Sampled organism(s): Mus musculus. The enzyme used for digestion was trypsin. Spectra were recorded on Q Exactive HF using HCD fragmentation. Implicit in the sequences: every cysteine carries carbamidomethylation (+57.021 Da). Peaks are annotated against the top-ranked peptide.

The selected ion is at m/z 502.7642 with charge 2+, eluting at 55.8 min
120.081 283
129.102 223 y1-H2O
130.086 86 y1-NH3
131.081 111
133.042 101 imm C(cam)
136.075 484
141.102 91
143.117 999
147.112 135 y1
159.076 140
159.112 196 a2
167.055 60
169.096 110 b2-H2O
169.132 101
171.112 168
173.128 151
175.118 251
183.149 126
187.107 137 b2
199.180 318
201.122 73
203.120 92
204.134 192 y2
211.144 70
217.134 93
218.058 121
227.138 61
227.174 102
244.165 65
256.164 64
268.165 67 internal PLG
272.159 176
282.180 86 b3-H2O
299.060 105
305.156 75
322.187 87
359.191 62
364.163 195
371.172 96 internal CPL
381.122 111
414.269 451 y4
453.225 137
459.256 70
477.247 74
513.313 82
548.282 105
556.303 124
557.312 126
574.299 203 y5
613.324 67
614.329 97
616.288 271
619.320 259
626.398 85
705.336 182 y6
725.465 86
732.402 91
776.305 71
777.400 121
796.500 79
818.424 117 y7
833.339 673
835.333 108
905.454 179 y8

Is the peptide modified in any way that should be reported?
Modifications to report: none.

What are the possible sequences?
{"VSLMCPLGK": "99%"}

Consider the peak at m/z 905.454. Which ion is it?
The peak at m/z 905.454 is assigned to y8, which represents the last 8 residues (SLMCPLGK), charge 1+.

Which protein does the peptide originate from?
E3 SUMO-protein ligase PIAS2 (Pias2, Q8C5D8), residues 342 to 350; it is shared, with other genes numbering 1.

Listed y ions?
y1, y2, y4, y5, y6, y7 and y8.